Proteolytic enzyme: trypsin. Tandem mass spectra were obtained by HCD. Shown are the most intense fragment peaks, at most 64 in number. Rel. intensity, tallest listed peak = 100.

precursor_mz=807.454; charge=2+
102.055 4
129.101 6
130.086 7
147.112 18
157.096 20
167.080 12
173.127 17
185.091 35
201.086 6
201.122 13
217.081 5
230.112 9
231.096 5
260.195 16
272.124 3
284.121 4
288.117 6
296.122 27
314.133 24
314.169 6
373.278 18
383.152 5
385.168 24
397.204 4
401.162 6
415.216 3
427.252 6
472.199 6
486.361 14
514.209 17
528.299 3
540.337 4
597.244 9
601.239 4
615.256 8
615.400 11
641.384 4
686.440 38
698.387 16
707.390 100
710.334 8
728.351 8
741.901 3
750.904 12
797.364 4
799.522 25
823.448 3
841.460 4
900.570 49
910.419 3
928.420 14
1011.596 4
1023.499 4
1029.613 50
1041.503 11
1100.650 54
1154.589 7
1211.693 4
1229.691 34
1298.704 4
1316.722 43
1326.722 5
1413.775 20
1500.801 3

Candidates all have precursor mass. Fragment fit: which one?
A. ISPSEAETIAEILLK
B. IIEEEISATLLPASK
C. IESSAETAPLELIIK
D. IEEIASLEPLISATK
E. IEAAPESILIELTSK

ISPSEAETIAEILLK (A). Counting the matched b and y ions gives 17 for A, 3 for B, 7 for C, 3 for D and 5 for E.

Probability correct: 0.99
Matched peaks: 147.112 -> y1 | 260.195 -> y2 | 373.278 -> y3 | 486.361 -> y4 | 615.400 -> y5 | 686.440 -> y6 | 799.522 -> y7 | 900.570 -> y8 | 1029.613 -> y9 | 1100.650 -> y10 | 1229.691 -> y11 | 1316.722 -> y12 | 1413.775 -> y13 | 707.390 -> y13++ | 1500.801 -> y14 | 750.904 -> y14++ | 201.122 -> b2 | 129.101 -> y1-H2O | 130.086 -> y1-NH3 | 1011.596 -> y9-H2O | 1298.704 -> y12-H2O | 698.387 -> y13-H2O++ | 741.901 -> y14-H2O++ | 797.364 -> b8-H2O | 173.127 -> a2 | 157.096 -> internal SP-CO | 167.080 -> internal SP-H2O | 185.091 -> internal SP | 201.086 -> internal EA | 217.081 -> internal SE | 231.096 -> internal ET | 272.124 -> internal SPS | 288.117 -> internal SEA | 296.122 -> internal PSE-H2O | 314.133 -> internal PSE | 314.169 -> internal IAE | 385.168 -> internal PSEA | 401.162 -> internal SPSE | 415.216 -> internal AETI | 427.252 -> internal IAEI | 514.209 -> internal PSEAE | 615.256 -> internal PSEAET | 102.055 -> imm E